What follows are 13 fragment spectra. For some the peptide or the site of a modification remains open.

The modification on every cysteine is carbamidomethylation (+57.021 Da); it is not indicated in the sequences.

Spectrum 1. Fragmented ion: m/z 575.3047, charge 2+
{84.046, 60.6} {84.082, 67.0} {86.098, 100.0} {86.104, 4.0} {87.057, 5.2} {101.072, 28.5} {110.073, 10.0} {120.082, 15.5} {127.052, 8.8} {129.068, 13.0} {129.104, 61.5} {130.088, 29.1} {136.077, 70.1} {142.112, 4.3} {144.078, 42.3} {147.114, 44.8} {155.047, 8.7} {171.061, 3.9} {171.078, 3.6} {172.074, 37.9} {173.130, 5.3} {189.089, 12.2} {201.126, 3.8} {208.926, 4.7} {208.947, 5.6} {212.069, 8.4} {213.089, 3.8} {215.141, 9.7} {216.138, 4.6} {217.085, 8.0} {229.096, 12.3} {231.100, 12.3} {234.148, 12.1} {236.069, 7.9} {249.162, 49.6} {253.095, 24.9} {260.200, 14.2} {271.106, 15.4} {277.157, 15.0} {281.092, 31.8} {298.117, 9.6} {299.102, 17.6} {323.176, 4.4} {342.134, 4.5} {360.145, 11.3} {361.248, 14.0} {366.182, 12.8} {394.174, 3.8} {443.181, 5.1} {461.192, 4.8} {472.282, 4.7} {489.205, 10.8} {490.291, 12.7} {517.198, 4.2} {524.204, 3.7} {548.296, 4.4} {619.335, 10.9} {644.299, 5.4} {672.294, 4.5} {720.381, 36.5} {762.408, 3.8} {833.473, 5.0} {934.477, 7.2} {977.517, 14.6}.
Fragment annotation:
ion	m/z
immonium L/I	86.10
immonium K-NH3	84.08
y1-H2O+	129.10
immonium E-H2O	84.05
y1+	147.11
y6+	720.38
y1-NH3+	130.09
immonium Q	101.07
y9+	977.52
y2+	260.20
y3+	361.25
y4+	490.29
TEE internal	360.15
y5+	619.34
y7+	833.47
TEET internal	461.19
y4-H2O+	472.28
TEE-H2O internal	342.13
b1+	171.08
Assignment: [+42.0106]-QGSITEETLK at M+2
ID confidence: 98%
Modified residues: acetylation on the N-terminus; Molecular formula: C48H82N12O20; Bond coverage: 8 of 9; Stretches of unproven order: G2-S3

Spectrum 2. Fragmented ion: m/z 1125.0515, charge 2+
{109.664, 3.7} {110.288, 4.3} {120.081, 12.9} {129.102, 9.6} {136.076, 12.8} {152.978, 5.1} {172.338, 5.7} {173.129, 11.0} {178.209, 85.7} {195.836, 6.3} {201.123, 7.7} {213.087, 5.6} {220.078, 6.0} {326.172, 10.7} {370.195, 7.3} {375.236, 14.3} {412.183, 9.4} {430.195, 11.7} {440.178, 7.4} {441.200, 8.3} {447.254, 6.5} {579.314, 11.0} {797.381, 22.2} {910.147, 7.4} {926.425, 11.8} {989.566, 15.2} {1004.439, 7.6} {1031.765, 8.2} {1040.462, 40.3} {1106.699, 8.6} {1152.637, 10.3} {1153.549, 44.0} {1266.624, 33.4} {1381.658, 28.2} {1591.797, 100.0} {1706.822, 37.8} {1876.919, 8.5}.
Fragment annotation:
ion	m/z
y14+	1591.80
y10+	1153.55
y9+	1040.46
y15+	1706.82
y11+	1266.62
y12+	1381.66
y7+	797.38
y3+	375.24
immonium Y	136.08
y8+	926.43
b5+	430.20
a2+	173.13
IDP internal	326.17
b5-H2O+	412.18
y17+	1876.92
DPLD internal	441.20
b2+	201.12
DP internal	213.09
Assignment: SLGN[+0.9840]GIDPLDIINEYGSDSLR
ID confidence: 99%
Modified residues: deamidation on N4; Molecular formula: C96H153N25O37; Bond coverage: 12 of 20; Stretches of unproven order: S1-L2, G3-N4, P8-L9, Y15-D18, S19-R21

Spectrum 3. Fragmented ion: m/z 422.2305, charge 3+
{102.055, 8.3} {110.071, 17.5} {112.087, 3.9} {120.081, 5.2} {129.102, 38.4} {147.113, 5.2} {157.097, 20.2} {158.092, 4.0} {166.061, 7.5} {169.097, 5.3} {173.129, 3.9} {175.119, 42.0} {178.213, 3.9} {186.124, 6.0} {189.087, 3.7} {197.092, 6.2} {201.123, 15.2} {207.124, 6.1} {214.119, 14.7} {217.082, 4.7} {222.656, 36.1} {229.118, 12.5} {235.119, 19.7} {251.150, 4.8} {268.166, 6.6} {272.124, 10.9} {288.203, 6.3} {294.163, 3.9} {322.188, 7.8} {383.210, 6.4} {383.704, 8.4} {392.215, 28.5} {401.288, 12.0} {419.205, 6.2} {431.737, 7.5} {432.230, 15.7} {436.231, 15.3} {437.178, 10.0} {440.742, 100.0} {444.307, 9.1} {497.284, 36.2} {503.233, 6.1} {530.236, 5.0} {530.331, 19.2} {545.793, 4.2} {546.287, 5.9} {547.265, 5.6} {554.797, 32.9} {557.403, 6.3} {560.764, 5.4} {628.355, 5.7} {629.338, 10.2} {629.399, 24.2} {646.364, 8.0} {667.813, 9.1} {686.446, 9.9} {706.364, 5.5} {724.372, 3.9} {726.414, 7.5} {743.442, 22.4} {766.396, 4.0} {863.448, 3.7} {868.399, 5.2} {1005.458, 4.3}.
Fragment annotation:
ion	m/z
y7++	440.74
y1+	175.12
y8++	497.28
y3++	222.66
y9++	554.80
y6++	392.22
PH internal	235.12
immonium H	110.07
y7-NH3++	432.23
DL-CO internal	201.12
DL internal	229.12
y5-NH3+	629.34
PHSD internal	437.18
y3+	444.31
y6-NH3++	383.70
y5+	646.36
y7-H2O++	431.74
y6-H2O++	383.21
PH-CO internal	207.12
y9-NH3++	546.29
y5-H2O+	628.36
PHSDLR internal	706.36
y9-H2O++	545.79
y6-NH3+	766.40
y1-NH3+	158.09
immonium R-NH3	112.09
y7+++	294.16
y7-NH3+	863.45
Assignment: [+42.0106]-LDLPHSDLRR at M+1
ID confidence: 90%
Modified residues: acetylation on the N-terminus; Molecular formula: C54H90N18O17; Bond coverage: 7 of 9; Stretches of unproven order: S6-D7, L8-R9

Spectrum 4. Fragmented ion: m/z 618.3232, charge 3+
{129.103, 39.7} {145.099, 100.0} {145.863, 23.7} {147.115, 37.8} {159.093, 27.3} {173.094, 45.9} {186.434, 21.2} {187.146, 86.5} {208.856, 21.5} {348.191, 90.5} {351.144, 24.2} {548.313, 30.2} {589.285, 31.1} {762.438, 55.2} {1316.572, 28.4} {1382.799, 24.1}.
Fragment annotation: no ion series assigned
Assignment: no peptide assigned

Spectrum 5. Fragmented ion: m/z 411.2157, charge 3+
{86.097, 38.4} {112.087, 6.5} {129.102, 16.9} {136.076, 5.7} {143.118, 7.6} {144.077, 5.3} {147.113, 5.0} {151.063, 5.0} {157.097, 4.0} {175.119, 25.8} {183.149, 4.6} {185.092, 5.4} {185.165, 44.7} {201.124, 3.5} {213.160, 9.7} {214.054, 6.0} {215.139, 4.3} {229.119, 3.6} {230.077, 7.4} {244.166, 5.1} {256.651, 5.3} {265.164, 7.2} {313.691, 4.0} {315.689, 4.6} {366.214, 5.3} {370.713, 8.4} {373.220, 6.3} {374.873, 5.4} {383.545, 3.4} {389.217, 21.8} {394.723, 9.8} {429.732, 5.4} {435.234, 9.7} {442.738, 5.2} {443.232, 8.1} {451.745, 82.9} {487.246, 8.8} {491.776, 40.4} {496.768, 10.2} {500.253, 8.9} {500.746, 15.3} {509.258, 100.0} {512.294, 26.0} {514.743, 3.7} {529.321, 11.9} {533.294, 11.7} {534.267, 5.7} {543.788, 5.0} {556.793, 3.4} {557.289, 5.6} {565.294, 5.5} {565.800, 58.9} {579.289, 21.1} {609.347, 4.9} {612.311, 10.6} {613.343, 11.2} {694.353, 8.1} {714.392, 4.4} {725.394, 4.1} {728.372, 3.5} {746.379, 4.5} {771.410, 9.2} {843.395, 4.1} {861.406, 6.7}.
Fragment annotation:
ion	m/z
y9++ 13C	565.80
y8++	491.78
immonium L/I	86.10
y4-NH3+	512.29
y1+	175.12
y4+	529.32
y9-CH4SO++	533.29
y7++	435.23
y6++	370.71
y4++	265.16
immonium R-NH3	112.09
y3+	373.22
y9++	565.29
b2-CH4SO+	185.09
y4-NH3++	256.65
y5-NH3+	609.35
y5++	313.69
Assignment: TM[+15.9949]IENPRPTR at M+1
ID confidence: 99%
Modified residues: oxidation on M2; Molecular formula: C50H87N17O17S; Bond coverage: 8 of 9; Stretches of unproven order: P8-T9

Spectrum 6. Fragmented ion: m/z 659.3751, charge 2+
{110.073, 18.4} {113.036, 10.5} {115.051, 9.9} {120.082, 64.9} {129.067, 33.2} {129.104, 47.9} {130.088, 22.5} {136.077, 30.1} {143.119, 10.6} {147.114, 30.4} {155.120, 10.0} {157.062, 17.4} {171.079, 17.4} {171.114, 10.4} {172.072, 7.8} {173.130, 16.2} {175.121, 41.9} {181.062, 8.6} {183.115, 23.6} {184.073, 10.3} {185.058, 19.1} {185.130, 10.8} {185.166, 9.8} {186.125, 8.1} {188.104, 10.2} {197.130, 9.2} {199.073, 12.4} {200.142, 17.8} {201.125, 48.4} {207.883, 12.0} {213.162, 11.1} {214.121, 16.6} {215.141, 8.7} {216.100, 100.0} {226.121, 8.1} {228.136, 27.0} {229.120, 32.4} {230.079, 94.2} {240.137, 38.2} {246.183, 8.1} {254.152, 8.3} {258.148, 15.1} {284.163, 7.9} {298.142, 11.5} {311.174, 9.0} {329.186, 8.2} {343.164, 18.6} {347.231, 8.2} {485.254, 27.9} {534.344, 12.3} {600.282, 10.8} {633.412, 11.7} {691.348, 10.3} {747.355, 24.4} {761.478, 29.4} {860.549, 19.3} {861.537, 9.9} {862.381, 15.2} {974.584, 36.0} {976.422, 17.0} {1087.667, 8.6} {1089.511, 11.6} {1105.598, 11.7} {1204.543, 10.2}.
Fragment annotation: no ion series assigned
Assignment: unknown

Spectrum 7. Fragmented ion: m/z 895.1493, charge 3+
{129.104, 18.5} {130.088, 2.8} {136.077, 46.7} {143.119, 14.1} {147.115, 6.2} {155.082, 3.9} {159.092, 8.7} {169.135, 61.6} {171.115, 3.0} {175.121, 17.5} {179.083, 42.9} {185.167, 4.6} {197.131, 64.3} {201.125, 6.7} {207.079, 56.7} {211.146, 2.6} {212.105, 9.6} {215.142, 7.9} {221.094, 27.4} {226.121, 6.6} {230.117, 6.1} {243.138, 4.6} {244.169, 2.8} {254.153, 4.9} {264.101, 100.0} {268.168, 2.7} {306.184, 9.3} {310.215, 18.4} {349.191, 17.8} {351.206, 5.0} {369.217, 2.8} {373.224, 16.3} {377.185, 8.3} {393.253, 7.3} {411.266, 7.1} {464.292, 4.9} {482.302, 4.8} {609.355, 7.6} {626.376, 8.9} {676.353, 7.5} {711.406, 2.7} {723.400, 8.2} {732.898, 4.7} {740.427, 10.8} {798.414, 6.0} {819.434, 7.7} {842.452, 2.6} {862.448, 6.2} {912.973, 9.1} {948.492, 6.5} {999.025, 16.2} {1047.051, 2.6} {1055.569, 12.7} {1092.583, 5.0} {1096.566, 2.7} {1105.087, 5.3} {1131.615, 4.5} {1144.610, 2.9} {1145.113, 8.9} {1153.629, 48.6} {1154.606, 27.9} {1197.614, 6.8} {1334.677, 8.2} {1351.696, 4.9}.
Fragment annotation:
ion	m/z
y20++	1153.63
immonium Y	136.08
IPV internal	310.22
y1+	175.12
y3+	373.22
y17++	999.03
y18++	1055.57
y6+	740.43
y15++	912.97
y5+	626.38
y20-NH3++	1145.11
y11-NH3+	1334.68
y6-NH3+	723.40
y5-NH3+	609.36
y11++	676.35
PVIT internal	411.27
y10-NH3+	1197.61
y16++	948.49
y14++	862.45
y13++	798.41
y19++	1105.09
y11+	1351.70
PVITA internal	482.30
y12++	732.90
y20-H2O++	1144.61
GIP internal	268.17
y9-NH3+	1096.57
y18-NH3++	1047.05
Assignment: [+42.0106]-YGIPVITATQMLHTMIENPRPTR at M+2
ID confidence: 99%
Modified residues: acetylation on the N-terminus; Molecular formula: C118H193N33O34S2; Bond coverage: 14 of 22; Stretches of unproven order: Y1-I3, H13-E17, P19-R20, P21-T22

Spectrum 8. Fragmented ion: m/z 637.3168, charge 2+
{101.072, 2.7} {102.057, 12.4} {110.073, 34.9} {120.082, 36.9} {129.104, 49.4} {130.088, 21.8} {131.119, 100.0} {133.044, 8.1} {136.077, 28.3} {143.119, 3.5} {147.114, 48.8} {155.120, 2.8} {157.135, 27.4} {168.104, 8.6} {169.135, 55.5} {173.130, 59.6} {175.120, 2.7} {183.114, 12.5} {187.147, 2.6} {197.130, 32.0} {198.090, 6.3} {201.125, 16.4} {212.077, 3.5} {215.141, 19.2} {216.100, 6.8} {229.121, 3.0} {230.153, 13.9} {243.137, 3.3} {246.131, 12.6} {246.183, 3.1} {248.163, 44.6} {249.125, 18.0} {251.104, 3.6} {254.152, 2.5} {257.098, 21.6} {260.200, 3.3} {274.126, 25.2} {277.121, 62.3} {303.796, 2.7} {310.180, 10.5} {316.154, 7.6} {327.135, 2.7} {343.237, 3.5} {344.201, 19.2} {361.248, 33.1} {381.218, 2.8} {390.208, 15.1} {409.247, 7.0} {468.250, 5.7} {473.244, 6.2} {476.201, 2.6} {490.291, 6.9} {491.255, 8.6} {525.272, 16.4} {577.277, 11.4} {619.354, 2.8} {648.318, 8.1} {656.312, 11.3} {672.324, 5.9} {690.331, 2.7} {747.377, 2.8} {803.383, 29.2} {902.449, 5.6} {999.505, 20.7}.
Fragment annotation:
ion	m/z
y1-H2O+	129.10
y1+	147.11
immonium F	120.08
y7+	803.38
immonium Y	136.08
b2+	274.13
y1-NH3+	130.09
y9+	999.51
PVF internal	344.20
y5+	525.27
a2+	246.13
y6+	656.31
y2+	310.18
y9-H2O++	491.26
immonium C(cam)	133.04
GSA internal	216.10
GSA-H2O internal	198.09
y4+	468.25
y8+	902.45
y3+	381.22
Assignment: LCPVFMGSAYK at M+1
ID confidence: 99%
Modified residues: only the fixed ones; Molecular formula: C58H89N13O15S2; Bond coverage: 9 of 10; Stretches of unproven order: L1-C2

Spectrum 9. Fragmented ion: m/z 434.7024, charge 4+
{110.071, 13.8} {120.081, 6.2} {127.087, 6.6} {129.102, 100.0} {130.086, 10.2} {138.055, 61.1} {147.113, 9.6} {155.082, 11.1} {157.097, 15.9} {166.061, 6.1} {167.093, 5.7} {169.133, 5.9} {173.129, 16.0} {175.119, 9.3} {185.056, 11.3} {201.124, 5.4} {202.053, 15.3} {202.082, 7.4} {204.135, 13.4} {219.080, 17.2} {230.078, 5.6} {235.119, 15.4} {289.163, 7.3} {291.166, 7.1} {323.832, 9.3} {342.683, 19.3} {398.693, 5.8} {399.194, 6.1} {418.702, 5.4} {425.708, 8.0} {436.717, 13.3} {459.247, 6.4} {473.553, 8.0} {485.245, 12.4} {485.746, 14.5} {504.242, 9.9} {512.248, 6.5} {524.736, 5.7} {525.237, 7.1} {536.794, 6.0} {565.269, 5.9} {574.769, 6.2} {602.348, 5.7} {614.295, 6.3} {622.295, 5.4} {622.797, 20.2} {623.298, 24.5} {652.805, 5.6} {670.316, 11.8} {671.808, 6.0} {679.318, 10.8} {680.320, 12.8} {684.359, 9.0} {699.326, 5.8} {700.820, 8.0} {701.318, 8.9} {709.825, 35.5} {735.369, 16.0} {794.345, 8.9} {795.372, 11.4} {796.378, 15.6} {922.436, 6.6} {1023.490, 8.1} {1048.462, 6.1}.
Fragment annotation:
ion	m/z
y13++	709.83
b2+	219.08
immonium H	110.07
b2-CH4SO+	155.08
y5+	679.32
y1+	175.12
y13-NH3++	701.32
y6+	794.35
y8+	1023.49
y13-H2O++	700.82
y13+++	473.55
GGS internal	202.08
y2+	289.16
y7+	922.44
y8++	512.25
immonium F	120.08
y4+	565.27
y11++	652.81
parent-CH4SO++++	418.70
Assignment: AM[+15.9949]VGGSGHTKDNEFNR
ID confidence: 99%
Modified residues: oxidation on M2; Molecular formula: C70H110N24O26S; Bond coverage: 10 of 15; Stretches of unproven order: A1-M2, S6-H8, E13-F14

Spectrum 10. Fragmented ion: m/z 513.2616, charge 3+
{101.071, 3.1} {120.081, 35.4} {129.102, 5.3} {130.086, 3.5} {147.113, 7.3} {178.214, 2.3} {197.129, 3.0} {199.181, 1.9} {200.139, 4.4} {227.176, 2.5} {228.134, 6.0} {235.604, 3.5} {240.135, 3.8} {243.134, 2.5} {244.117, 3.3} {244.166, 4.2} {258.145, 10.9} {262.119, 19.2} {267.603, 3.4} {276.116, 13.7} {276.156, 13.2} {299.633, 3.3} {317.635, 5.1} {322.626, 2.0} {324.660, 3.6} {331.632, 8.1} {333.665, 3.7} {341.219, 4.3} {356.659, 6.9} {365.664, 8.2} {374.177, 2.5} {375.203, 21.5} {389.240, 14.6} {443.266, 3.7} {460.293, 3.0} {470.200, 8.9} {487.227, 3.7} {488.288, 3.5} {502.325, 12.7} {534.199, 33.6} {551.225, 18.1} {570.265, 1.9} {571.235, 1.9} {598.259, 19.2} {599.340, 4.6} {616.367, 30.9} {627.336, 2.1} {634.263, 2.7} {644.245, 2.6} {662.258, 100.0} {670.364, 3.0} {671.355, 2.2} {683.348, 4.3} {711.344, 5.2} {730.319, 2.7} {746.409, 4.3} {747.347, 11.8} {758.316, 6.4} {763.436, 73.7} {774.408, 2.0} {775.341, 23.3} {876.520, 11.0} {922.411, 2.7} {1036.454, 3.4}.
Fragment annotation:
ion	m/z
b5+	662.26
y6+	763.44
immonium F	120.08
b4+	534.20
y5+	616.37
b6+	775.34
IFN internal	375.20
b5-CH4SO+	598.26
FN internal	262.12
y3+	389.24
y2+	276.16
y4+	502.33
a6+	747.35
y7+	876.52
y2-H2O+	258.15
b4-CH4SO+	470.20
b5++	331.63
y1+	147.11
b6-NH3+	758.32
NL internal	228.13
y1-H2O+	129.10
b6-CH4SO+	711.34
y5-NH3+	599.34
NL-CO internal	200.14
y6-NH3+	746.41
NLI internal	341.22
IFNL internal	488.29
y1-NH3+	130.09
b8+	1036.45
b4++	267.60
immonium Q	101.07
b7+	922.41
a5+	634.26
b5-H2O+	644.25
LI internal	227.18
IE internal	243.13
b5-H2O++	322.63
LI-CO internal	199.18
Assignment: M[+15.9949]RDDQIFNLIEK
ID confidence: 99%
Modified residues: oxidation on M1; Molecular formula: C66H108N18O22S; Bond coverage: 8 of 11; Stretches of unproven order: M1-D4

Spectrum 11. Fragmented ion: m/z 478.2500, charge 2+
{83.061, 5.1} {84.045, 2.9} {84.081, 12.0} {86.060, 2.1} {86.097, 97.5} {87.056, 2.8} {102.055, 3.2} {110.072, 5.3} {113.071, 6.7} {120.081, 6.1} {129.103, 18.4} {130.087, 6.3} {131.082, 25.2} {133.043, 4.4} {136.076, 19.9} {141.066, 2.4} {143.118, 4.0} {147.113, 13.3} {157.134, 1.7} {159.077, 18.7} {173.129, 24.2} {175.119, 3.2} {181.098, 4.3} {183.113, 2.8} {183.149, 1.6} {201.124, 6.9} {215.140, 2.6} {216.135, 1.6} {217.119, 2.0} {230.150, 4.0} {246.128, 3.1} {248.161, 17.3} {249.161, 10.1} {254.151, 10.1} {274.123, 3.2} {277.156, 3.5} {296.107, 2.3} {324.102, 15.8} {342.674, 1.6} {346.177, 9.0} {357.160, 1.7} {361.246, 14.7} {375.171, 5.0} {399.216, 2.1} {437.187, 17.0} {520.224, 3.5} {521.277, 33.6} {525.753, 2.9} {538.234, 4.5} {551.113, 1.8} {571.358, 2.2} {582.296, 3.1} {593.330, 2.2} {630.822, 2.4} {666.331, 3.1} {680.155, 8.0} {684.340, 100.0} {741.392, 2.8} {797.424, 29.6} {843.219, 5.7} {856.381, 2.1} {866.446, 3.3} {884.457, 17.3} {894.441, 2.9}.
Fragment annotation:
ion	m/z
y5+	684.34
immonium L/I	86.10
y4+	521.28
y6+	797.42
a2+	131.08
SI-CO internal	173.13
immonium Y	136.08
b2+	159.08
y1-H2O+	129.10
y7+	884.46
y2+	248.16
IYC internal	437.19
YC internal	324.10
y3+	361.25
y1+	147.11
immonium K-NH3	84.08
IY-CO internal	249.16
b3-H2O+	254.15
SI internal	201.12
y1-NH3+	130.09
CLT internal	375.17
YCLT internal	538.23
immonium C(cam)	133.04
y2-H2O+	230.15
IY internal	277.16
y7-H2O+	866.45
CL internal	274.12
y5-H2O+	666.33
CL-CO internal	246.13
SI-H2O internal	183.11
LT internal	215.14
b2-H2O+	141.07
YC-CO internal	296.11
y6++	399.22
CLT-H2O internal	357.16
y5++	342.67
Assignment: ASIYCLTK
ID confidence: 99%
Modified residues: only the fixed ones; Molecular formula: C42H70N10O13S; Bond coverage: 7 of 7; Stretches of unproven order: none

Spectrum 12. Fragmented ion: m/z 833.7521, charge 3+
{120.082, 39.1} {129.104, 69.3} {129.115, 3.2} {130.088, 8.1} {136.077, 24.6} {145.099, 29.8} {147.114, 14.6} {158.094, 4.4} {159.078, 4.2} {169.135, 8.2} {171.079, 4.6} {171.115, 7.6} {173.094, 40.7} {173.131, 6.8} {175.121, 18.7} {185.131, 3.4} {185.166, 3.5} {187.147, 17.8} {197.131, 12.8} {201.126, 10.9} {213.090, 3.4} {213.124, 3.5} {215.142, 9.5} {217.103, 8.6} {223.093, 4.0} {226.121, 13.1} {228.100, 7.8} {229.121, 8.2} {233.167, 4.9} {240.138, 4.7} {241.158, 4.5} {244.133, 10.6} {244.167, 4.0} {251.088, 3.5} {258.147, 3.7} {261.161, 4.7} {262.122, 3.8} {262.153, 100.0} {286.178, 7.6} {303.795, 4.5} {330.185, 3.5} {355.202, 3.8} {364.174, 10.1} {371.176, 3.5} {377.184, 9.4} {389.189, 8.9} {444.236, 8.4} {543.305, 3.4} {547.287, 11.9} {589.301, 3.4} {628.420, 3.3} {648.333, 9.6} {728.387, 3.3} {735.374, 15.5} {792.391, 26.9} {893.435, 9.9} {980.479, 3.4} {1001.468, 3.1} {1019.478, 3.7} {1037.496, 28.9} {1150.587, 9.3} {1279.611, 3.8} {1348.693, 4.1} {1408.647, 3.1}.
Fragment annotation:
ion	m/z
y2+	262.15
immonium F	120.08
y11+	1037.50
y8+	792.39
y1+	175.12
y7+	735.37
y5+	547.29
LD-CO internal	201.13
DK internal	244.13
y9+	893.44
y6+	648.33
y3+	377.18
y12+	1150.59
LD internal	229.12
IG internal	171.12
FL-CO internal	233.17
FL internal	261.16
KE-H2O internal	240.14
y1-NH3+	158.09
TG internal	159.08
b11+	1348.69
y13+	1279.61
y11-H2O+	1019.48
KE internal	258.15
AI internal	185.13
y10+	980.48
immonium R	129.12
y14+	1408.65
Assignment: [+42.0106]-TAICFLVDKEEIGSTGSTGLDSR at M+1
ID confidence: 98%
Modified residues: acetylation on the N-terminus; Molecular formula: C105H172N28O40S; Bond coverage: 13 of 22; Stretches of unproven order: T1-K9, G19-L20

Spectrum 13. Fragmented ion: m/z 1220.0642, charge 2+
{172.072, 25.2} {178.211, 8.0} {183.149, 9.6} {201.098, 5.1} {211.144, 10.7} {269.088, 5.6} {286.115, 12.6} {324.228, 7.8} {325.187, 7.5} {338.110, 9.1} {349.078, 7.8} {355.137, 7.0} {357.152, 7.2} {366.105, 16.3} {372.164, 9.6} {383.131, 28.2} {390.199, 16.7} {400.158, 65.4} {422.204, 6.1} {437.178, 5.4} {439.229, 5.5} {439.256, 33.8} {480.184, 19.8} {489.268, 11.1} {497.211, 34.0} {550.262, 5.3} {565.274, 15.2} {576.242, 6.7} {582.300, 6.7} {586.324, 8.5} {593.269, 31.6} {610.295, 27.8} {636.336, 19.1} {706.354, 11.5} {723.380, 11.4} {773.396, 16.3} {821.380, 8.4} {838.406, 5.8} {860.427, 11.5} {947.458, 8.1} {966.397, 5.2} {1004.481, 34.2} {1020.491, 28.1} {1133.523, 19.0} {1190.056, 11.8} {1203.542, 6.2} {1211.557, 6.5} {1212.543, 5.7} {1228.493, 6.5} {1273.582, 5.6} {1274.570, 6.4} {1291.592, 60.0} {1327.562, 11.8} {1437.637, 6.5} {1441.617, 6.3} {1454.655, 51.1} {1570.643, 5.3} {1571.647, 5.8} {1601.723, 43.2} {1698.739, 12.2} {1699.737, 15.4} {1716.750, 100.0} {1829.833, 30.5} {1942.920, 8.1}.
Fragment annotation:
ion	m/z
y15+	1716.75
y12+	1291.59
y13+	1454.66
y14+	1601.72
y9+	1004.48
DFYA internal	497.21
PLID internal	439.26
y16+	1829.83
y18++	1020.49
y5+	636.34
y10+	1133.52
y3+	390.20
y6+	773.40
y15-NH3+	1699.74
y15-H2O+	1698.74
y7+	860.43
y4+	489.27
PL internal	211.14
SHF internal	372.16
PL-CO internal	183.15
PLIDF internal	586.32
y8+	947.46
y17+	1942.92
PLI internal	324.23
NPL internal	325.19
y13-NH3+	1437.64
parent-NH3++	1211.56
y12-NH3+	1274.57
y12-H2O+	1273.58
Assignment: [+42.0106]-QN[+0.9840]NPLIDFYASEGSSHFVNEK
ID confidence: 50%
Next best: [+42.0106]-Q[+0.9840]NNPLIDFYASEGSSHFVNEK (40%); [+42.0106]-QNN[+0.9840]PLIDFYASEGSSHFVNEK (10%)
Same sequence; the site is what is uncertain.

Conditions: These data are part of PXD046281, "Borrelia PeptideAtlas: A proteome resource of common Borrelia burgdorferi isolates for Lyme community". Sample species: Borreliella burgdorferi.